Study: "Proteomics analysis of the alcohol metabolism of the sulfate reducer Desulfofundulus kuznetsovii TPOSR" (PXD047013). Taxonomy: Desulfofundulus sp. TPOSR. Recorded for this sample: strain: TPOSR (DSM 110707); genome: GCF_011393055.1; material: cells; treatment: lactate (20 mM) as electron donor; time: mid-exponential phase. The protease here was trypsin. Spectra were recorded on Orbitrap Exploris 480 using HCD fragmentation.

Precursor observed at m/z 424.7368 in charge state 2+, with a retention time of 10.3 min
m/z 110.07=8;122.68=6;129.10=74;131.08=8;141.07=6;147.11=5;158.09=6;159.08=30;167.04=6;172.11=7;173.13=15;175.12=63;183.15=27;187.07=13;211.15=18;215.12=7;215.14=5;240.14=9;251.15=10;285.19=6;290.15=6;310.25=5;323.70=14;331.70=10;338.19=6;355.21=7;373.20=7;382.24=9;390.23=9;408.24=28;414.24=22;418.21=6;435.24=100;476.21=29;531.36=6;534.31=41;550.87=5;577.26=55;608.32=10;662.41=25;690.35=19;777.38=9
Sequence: GEKVPYR (prob. 99%)
PTMs: none
Chemical formula: C38H61N11O11
Calculated monoisotopic mass: 847.4552 Da
Error: +4.5 ppm
Share of listed intensity explained: 42%
Backbone bonds with an ion: 4 of 6
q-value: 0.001
Protein match: Uncharacterized protein (SAMN02745219_00138, A0A1M6AGE7)
Protein positions: 38-44
Observed mass: 847.459 Da
Fragment matches:
m/z 110.07=8 "unknown";122.68=6 "unknown";129.10=74 "unknown";131.08=8 "unknown";141.07=6 "unknown";147.11=5 "unknown";158.09=6 "y1-NH3";159.08=30 "a2";167.04=6 "unknown";172.11=7 "unknown";173.13=15 "unknown";175.12=63 "y1";183.15=27 "unknown";187.07=13 "b2";211.15=18 "unknown";215.12=7 "unknown";215.14=5 "unknown";240.14=9 "unknown";251.15=10 "unknown";285.19=6 "unknown";290.15=6 "unknown";310.25=5 "unknown";323.70=14 "unknown";331.70=10 "y5++";338.19=6 "unknown";355.21=7 "unknown";373.20=7 "unknown";382.24=9 "unknown";390.23=9 "unknown";408.24=28 "unknown";414.24=22 "b4";418.21=6 "y3-NH3";435.24=100 "y3";476.21=29 "unknown";531.36=6 "unknown";534.31=41 "y4";550.87=5 "unknown";577.26=55 "unknown";608.32=10 "unknown";662.41=25 "y5";690.35=19 "unknown";777.38=9 "unknown"